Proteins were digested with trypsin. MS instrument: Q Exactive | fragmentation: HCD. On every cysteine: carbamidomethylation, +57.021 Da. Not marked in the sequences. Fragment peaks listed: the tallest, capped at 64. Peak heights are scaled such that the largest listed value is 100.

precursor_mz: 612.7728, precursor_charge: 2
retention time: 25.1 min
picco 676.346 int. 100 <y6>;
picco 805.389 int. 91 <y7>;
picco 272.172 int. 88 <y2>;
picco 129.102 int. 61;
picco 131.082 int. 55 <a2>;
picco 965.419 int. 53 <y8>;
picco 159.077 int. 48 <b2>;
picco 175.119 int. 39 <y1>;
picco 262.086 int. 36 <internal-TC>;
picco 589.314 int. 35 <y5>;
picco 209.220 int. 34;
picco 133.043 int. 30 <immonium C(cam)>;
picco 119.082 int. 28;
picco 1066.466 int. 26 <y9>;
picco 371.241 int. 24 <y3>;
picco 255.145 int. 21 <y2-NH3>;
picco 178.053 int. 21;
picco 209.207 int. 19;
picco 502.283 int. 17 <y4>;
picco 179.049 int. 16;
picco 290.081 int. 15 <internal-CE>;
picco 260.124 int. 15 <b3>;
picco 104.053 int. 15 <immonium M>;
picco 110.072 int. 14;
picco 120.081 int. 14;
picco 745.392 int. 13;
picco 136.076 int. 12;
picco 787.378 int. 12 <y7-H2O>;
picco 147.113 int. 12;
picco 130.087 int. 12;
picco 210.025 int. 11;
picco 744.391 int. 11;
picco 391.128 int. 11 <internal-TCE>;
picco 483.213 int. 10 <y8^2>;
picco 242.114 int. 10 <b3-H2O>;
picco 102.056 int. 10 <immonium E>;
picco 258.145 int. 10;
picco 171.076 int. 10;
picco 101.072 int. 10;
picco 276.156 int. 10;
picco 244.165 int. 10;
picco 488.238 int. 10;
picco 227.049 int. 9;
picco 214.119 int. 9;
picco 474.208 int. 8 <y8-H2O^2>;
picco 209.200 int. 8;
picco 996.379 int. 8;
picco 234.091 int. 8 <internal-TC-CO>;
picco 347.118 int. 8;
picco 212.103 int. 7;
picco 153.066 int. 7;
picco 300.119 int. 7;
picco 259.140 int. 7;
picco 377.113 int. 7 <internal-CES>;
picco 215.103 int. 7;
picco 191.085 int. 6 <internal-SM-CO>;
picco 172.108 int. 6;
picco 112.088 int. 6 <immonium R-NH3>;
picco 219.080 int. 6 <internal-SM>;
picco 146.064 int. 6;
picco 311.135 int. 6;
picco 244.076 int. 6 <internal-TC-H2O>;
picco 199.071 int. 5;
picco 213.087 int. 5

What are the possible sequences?
SATCESSMVPR
Confidence: 0.99

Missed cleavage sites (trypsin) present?
Missed sites: 0.

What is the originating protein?
SCO-spondin (BOX15_Mlig000138g1, A0A267FNX5), residues 557 to 567; the same sequence is also encoded elsewhere (other genes: 2).